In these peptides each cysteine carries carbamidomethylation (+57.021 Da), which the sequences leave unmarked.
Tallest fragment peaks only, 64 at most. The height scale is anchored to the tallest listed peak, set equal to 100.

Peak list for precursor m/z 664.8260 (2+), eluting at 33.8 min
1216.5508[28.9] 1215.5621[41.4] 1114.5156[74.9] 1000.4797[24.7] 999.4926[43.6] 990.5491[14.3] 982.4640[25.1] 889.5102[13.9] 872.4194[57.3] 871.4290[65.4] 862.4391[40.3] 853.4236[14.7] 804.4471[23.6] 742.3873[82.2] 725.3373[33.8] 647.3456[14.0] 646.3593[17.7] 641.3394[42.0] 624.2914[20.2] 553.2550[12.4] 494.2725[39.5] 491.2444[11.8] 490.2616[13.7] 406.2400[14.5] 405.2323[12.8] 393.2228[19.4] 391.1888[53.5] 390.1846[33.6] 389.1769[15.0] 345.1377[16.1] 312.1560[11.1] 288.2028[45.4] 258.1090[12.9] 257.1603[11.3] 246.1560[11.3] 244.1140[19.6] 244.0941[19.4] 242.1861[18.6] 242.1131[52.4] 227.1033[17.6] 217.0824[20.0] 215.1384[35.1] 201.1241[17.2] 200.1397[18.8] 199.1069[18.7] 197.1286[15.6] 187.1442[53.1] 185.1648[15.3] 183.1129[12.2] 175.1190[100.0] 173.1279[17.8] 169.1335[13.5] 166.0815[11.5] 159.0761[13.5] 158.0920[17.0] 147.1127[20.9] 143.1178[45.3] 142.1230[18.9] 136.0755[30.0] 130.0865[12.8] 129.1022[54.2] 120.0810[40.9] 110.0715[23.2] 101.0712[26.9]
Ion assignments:
175.12: y1 +R
246.16: y2 +A
393.22: y3 +F
494.27: y4 +T
641.34: y5 +F
742.39: y6 +T
871.43: y7 +E
999.49: y8 +Q
1114.52: y9 +D
1215.56: y10 +T
215.14: b2 +IT
158.09: y1-17
853.42: y7-18
982.46: y8-17
491.24: y8-18^2
197.13: b2-18
312.16: b3-18
187.14: a2
217.08: TD internal
244.09: DQ internal
258.11: QE internal
345.14: TDQ internal
101.07: imm(Q)
120.08: imm(F)
Sequences that fit:
#1 ITDQETFTFAR [very strong]
Mods: none
Chemical formula: C59H89N15O20
Mass error: -2.5 ppm
Matched intensity: 47%
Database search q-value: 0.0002
Source protein: Cystathionine beta-synthase (LOC100057612, F6TKY7)
Location: 340-350
Protein's organism: Equus caballus
Order not fixed by the main ion series: none

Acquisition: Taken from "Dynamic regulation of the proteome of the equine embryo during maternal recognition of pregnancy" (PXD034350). Derived from Equus caballus. Experimental condition: material: embryo (conceptus). Digestion of the proteins employed trypsin. Instrument: Q Exactive HF (fragmentation by HCD).